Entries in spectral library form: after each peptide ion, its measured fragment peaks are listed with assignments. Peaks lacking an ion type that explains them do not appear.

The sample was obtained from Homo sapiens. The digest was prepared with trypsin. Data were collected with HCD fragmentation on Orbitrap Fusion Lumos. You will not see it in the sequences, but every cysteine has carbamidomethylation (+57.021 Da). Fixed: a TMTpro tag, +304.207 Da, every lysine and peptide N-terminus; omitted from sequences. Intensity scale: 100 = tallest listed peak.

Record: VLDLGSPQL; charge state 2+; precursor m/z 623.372
MZ 242.1493 h 13 ann y(2)-H2O
MZ 243.1335 h 15 ann y(2)-NH3
MZ 260.1601 h 16 ann y(2)
MZ 305.2140 h 15 ann cleaved tag
MZ 340.1862 h 31 ann y(3)-NH3
MZ 357.2126 h 73 ann y(3)
MZ 376.2875 h 12 ann a(1)
MZ 404.2827 h 38 ann b(1)
MZ 517.3669 h 23 ann b(2)
MZ 632.3938 h 100 ann b(3)
MZ 745.4770 h 29 ann b(4)
MZ 802.4990 h 55 ann b(5)
MZ 861.5362 h 31 ann a(6)
MZ 871.5203 h 40 ann b(6)-H2O
MZ 889.5303 h 82 ann b(6)
Match probability: 99%

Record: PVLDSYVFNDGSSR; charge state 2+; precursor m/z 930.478
MZ 175.1187 h 7 ann y(1)
MZ 305.2142 h 17 ann cleaved tag
MZ 406.2043 h 100 ann y(4)
MZ 473.3411 h 13 ann a(2)
MZ 501.3360 h 23 ann b(2)
MZ 614.4196 h 12 ann b(3)
MZ 729.4468 h 27 ann b(4)
MZ 782.3422 h 10 ann y(7)
MZ 816.4786 h 10 ann b(5)
MZ 881.4105 h 6 ann y(8)
MZ 921.4721 h 10 ann prec-H2O 2+
MZ 961.5306 h 6 ann b(6)-H2O
MZ 979.5415 h 15 ann b(6)
MZ 1044.4741 h 7 ann y(9)
MZ 1078.6099 h 17 ann b(7)
MZ 1131.5048 h 75 ann y(10)
MZ 1225.6797 h 6 ann b(8)
MZ 1246.5323 h 25 ann y(11)
MZ 1359.6160 h 25 ann y(12)
MZ 1454.7468 h 14 ann b(10)
MZ 1458.6832 h 8 ann y(13)
Match probability: 99%

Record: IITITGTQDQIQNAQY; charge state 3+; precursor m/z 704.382
MZ 136.0755 h 19 ann imm. Y
MZ 182.0808 h 22 ann y(1)
MZ 292.1287 h 35 ann y(2)-H2O
MZ 293.1127 h 23 ann y(2)-NH3
MZ 310.1397 h 9 ann y(2)
MZ 314.1456 h 17 ann internal QNA
MZ 356.1924 h 7 ann internal IQN
MZ 372.1512 h 7 ann internal QDQ
MZ 390.3036 h 8 ann a(1)
MZ 418.2986 h 44 ann b(1)
MZ 531.3828 h 49 ann b(2)
MZ 614.4200 h 43 ann b(3)-H2O
MZ 632.4307 h 100 ann b(3)
MZ 727.5043 h 22 ann b(4)-H2O
MZ 745.5150 h 61 ann b(4)
MZ 846.5630 h 44 ann b(5)
MZ 903.5844 h 14 ann b(6)
MZ 1004.6313 h 13 ann b(7)
MZ 1247.7166 h 10 ann b(9)
MZ 1375.7758 h 8 ann b(10)
Match probability: 99%